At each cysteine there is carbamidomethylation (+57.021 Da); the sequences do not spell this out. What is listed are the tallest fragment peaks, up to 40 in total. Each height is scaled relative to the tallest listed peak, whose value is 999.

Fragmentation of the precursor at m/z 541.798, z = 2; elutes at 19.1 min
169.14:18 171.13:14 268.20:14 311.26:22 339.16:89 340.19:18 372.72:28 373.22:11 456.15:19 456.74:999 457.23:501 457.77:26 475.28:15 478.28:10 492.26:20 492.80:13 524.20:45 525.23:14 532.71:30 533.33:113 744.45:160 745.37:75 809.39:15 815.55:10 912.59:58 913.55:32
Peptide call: VAPAPTAAQTR, near certain
PTMs: none
Monoisotopic mass: 1081.5880 Da
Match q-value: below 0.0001
Source protein: ATP-grasp domain-containing protein (AB1Y20_020128, A0AB34JWF2)
Protein's organism: Prymnesium parvum
Precursor neutral mass: 1081.581 Da
Order not fixed by the main ion series: V1-A2, P5-A7, A8-R11
Peak identities: b2 (171.13); b3 (268.20); a4 (311.26); b4 (339.16); y7^2 (372.72); y9^2 (456.74); y4 (475.28); p-18^2 (532.71); y7 (744.45); y7 isotope (745.37); y9 (912.59); y9 isotope (913.55)

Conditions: Organism(s): Prymnesium parvum. Sample conditions: strain: 12B1; material: lyophilized cell pellet; extract: tryptic peptides (urea/SDS lysate). enzyme=trypsin. Measured on Orbitrap Fusion (CID). Low-resolution MS/MS; allow 0.5 m/z on fragment masses.